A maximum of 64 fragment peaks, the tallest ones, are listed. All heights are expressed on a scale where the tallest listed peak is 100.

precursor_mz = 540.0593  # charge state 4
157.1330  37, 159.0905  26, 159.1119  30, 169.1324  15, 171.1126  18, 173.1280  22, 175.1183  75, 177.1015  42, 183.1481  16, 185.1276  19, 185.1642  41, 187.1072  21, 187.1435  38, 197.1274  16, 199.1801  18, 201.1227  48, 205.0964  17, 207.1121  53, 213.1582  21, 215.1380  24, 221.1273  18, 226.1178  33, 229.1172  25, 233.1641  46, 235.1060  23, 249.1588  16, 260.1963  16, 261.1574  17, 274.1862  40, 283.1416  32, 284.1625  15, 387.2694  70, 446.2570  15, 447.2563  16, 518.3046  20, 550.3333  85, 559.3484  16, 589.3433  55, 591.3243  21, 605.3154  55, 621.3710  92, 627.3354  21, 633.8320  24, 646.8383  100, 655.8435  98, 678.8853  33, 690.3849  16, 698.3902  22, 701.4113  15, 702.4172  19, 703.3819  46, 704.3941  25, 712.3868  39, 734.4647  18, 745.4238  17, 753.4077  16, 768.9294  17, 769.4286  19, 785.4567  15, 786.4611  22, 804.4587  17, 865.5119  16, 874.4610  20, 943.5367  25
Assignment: VRVYAPVGTHETLLAYLVR [very high, 99%]
Molecular formula: C100H161N27O26; Calculated monoisotopic mass: 2156.2106 Da; Cleavages seen: 12 of 18; Precursor neutral mass: 2156.208 Da
Fragment assignments: {"157.1330": "internal LA-CO", "169.1324": "internal PV-CO", "175.1183": "y1", "185.1276": "internal LA", "185.1642": "internal LV-CO", "187.1435": "internal TL-CO", "197.1274": "internal PV", "207.1121": "internal YA-CO", "213.1582": "internal LV", "215.1380": "internal TL", "235.1060": "internal YA", "274.1862": "y2", "387.2694": "y3", "447.2563": "internal AYLV", "518.3046": "b4", "550.3333": "y4", "589.3433": "b5", "605.3154": "b11++", "621.3710": "y5", "646.8383": "b12-H2O++", "655.8435": "b12++", "703.3819": "b13-H2O++", "712.3868": "b13++", "768.9294": "b14++", "769.4286": "b14++ isotope", "785.4567": "b7", "943.5367": "b9"}

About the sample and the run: Sample conditions: organism: Homo sapiens; material: dental calculus (archaeological). enzyme=trypsin. Instrument used: Q Exactive Plus. Fragmentation used: HCD.